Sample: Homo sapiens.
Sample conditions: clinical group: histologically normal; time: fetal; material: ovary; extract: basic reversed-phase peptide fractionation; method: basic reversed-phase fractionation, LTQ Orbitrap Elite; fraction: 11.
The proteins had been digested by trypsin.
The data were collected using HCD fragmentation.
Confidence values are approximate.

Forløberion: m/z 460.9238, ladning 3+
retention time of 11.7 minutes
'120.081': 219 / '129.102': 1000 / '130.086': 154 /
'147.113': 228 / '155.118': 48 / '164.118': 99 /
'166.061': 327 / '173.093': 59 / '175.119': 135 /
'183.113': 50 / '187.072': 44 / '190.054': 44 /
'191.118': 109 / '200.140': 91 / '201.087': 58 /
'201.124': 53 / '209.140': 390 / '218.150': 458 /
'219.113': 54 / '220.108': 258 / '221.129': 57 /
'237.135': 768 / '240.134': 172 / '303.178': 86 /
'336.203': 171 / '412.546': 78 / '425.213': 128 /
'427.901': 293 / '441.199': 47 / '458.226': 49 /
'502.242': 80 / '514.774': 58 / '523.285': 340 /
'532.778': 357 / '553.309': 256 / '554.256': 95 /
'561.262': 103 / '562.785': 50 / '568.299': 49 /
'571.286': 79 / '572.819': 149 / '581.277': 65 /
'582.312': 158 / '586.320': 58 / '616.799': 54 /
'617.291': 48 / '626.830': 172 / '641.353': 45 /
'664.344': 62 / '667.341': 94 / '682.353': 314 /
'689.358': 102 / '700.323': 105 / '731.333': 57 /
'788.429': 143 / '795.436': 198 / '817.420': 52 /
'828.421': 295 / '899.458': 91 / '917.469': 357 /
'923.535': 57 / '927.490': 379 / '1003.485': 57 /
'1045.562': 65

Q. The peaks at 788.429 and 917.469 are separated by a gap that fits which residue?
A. The gap amounts to 129.040; the matching residue is glutamate (E) at residue mass 129.043.

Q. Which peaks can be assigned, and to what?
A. y1-H2O+ (129.102), b2+ (237.135), y2+ (218.150), a2+ (209.140), y8+ (917.469), y9++ (523.285), y11+++ (427.901), y1+ (147.113), b3+ (336.203), b10++ (582.312), y1-NH3+ (130.086), y10++ (572.819), y7+ (788.429), y2-H2O+ (200.140), y8-H2O+ (899.458), y9+ (1045.562), y9-NH3++ (514.774), y2-NH3+ (201.124), y11++ (641.353)

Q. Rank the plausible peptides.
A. VHVKEGERLDAK (0.99)